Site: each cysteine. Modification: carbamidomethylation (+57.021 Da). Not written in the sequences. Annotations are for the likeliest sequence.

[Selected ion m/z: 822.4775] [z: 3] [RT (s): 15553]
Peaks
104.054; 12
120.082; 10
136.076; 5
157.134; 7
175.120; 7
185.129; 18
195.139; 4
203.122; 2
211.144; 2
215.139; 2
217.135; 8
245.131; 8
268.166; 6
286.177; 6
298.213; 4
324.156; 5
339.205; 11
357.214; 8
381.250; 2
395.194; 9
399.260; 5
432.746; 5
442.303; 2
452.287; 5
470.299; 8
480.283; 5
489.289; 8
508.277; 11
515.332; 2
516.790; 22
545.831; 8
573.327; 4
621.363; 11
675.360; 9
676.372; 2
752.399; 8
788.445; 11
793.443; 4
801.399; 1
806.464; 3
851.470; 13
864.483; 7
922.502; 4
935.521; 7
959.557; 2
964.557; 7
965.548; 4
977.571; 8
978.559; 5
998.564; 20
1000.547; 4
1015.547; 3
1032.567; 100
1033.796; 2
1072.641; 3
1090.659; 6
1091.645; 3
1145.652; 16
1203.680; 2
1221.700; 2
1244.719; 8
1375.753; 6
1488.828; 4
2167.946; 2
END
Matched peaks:
- 175.120: y1 +R
- 515.332: y4 +NLL
- 675.360: y5 +C
- 788.445: y6 +I
- 935.521: y7 +F
- 1032.567: y8 +P
- 516.790: y8++
- 1145.652: y9 +L
- 573.327: y9++
- 1244.719: y10 +V
- 1375.753: y11 +M
- 1488.828: y12 +L
- 998.564: y17++
- 185.129: b2 +LA
- 298.213: b3 +L
- 399.260: b4 +T
- 470.299: b5 +A
- 793.443: b8 +PPE
- 864.483: b9 +A
- 977.571: b10 +L
- 1090.659: b11 +L
- 1221.700: b12 +M
- 1015.547: y8-NH3
- 508.277: y8-NH3++
- 381.250: b4-H2O
- 452.287: b5-H2O
- 959.557: b10-H2O
- 1072.641: b11-H2O
- 1203.680: b12-H2O
- 157.134: a2
- 442.303: a5
- 211.144: internal LP
- 215.139: internal LT
- 245.131: internal LM
- 268.166: internal ALT-H2O
- 286.177: internal ALT
- 324.156: internal PPE
- 357.214: internal ALTA
- 395.194: internal APPE
- 621.363: internal PPEALL
- 104.054: immonium M
- 120.082: immonium F
Rank 1: LALTAPPEALLMVLPFICNLLR (confidence 99%)
Elemental formula: C115H193N27O28S2 | Calculated monoisotopic mass: 2464.3950 Da | Backbone bonds with an ion: 16 of 21 | Protein match: Nucleolar complex protein 4 homolog (NOC4L, Q9BVI4) | Residues: 375-396 | Precursor neutral mass: 2464.411 Da

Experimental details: In terms of species, the sample is from Homo sapiens. Sample details: material: cell line; strain: TYKNU. Protease: trypsin. Fragmentation method: HCD.